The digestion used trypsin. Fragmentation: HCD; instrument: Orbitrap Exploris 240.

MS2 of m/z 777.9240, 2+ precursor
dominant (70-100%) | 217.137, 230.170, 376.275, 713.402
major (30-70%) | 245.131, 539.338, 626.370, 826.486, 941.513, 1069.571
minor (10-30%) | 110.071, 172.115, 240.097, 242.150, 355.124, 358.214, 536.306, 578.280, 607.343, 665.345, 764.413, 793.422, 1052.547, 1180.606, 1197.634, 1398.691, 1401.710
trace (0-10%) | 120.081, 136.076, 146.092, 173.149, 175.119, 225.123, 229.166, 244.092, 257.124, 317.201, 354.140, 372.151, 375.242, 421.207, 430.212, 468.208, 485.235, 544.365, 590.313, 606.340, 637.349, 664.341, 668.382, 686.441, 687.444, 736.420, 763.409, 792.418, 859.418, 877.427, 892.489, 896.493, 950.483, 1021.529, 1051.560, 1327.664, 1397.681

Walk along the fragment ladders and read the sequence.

The precursor ion at m/z 777.9240 carries charge 2+, so its neutral mass is 1553.833 Da.

y series from the C-terminal end, starting value H2O + H+ (19.018):
y1 376.275: +357.257 = K(+229.16)
y2 539.338: +163.063 = Y
y3 626.370: +87.032 = S
y4 713.402: +87.032 = S
y5 826.486: +113.084 = L/I
y6 941.513: +115.027 = D
y7 1069.571: +128.058 = Q
y8 1197.634: +128.063 = Q
What remains between the final y ion and the whole peptide (MH+)? 357.21 = an open gap

b series from the N-terminal end, starting value H+ (1.007):
b2 245.131: +244.124 = perhaps F + P, or L/I + M (order unknown)
b3 358.214: +113.083 = L/I

These singly charged ions give only part of the sequence: {244.124}LQQDLSSYK(+229.16). L is written for L/I.

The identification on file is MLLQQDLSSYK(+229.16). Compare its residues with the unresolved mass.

Gap 244.124 -> ML (244.125)
Total: 1553.833 Da calculated, 1553.833 Da from the precursor.

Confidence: 0.99
Annotated peaks: 713.402 y4, 230.170 whole tag, 217.137 a2, 376.275 y1, 245.131 b2, 626.370 y3, 539.338 y2, 941.513 y6, 826.486 y5, 1069.571 y7, 242.150 int(LQ), 1052.547 y7-NH3, 1180.606 y8-NH3, 1197.634 y8, 358.214 b3, 590.313 y8-H2O++, 136.076 imm(Y), 257.124 int(QQ), 485.235 int(LQQD), 1051.560 y7-H2O, 372.151 int(QQD), 244.092 int(QD)